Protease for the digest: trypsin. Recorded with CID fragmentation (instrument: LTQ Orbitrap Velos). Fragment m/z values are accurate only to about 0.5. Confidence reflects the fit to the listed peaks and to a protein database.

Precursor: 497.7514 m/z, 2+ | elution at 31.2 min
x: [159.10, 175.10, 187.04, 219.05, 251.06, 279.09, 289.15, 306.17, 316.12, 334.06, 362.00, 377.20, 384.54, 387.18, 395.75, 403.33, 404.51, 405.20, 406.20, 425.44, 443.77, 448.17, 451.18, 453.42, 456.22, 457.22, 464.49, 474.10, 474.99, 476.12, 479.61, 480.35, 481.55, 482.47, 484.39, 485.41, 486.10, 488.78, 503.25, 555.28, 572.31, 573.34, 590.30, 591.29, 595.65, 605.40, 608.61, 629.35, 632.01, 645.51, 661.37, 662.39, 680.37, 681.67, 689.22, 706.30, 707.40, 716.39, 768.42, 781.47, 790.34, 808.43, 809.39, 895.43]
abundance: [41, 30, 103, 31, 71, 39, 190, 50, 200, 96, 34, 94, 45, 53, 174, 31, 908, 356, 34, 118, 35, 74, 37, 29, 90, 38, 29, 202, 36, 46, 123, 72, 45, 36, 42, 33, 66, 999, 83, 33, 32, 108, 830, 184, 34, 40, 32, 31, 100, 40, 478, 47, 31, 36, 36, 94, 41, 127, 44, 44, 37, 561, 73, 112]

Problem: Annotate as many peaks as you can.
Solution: y1 +R at 175.10, y3 +GG at 289.15, y5 +VD at 503.25, y6 +S at 590.30, y7 +A at 661.37, y8 +F at 808.43, y8 2+ at 404.51, y9 +S at 895.43, y9 2+ at 448.17, b2 +VS at 187.04, b3 +F at 334.06, b4 +A at 405.20, b7 +SVD at 706.30, y6-H2O at 572.31, y8-H2O at 790.34, y8-H2O 2+ at 395.75, b3-H2O at 316.12, b6-H2O at 573.34, a2 at 159.10, a3 at 306.17, a4 at 377.20, precursor-H2O 2+ at 488.78, b4 13C at 406.20, y7 13C at 662.39, b7 13C at 707.40, y8 13C at 809.39

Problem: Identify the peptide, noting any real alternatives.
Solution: VSFASVDGGR
Assignment confidence: 99%
Competing matches: none in contention

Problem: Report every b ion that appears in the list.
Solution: b2, b3, b4 and b7.

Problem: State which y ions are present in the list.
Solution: y1, y3, y5, y6, y7, y8 and y9.

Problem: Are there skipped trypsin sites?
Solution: Zero missed sites.

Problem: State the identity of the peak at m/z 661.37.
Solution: That peak, m/z 661.37, is y7: the last 7 residues (ASVDGGR), charge 1+.